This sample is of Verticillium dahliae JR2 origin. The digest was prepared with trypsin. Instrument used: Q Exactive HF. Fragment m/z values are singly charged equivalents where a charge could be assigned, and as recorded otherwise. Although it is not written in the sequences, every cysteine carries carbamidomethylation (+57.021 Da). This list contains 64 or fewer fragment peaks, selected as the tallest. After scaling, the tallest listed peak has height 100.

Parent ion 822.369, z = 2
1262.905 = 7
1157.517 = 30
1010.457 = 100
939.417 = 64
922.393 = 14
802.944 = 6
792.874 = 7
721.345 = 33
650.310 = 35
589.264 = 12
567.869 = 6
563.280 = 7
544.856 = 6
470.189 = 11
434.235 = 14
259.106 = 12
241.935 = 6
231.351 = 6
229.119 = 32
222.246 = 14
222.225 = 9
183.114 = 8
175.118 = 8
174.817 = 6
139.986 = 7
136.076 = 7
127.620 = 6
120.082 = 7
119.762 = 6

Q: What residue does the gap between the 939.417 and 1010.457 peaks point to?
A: Peak-to-peak difference 71.040; matches alanine (A), residue mass 71.037.

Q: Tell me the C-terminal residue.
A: Arginine, written R.

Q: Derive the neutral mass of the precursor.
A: 1642.723 Da, the result of (m/z minus 1.00728) times 2.

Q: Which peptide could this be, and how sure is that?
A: LDSGNFAW[Dioxidation]ASEGTTR (90%)

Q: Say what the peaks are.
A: y1 (175.12), y4 (434.24), y5 (563.28), y6 (650.31), y7 (721.35), y8 (939.42), y9 (1010.46), y10 (1157.52), b2 (229.12), y8-NH3 (922.39), b5-NH3 (470.19), imm. F (120.08)

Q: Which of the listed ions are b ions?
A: b2.

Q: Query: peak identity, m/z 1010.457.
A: Peak at m/z 1010.457, assigned y9: the last 9 residues (AWASEGTTR), charge 1+.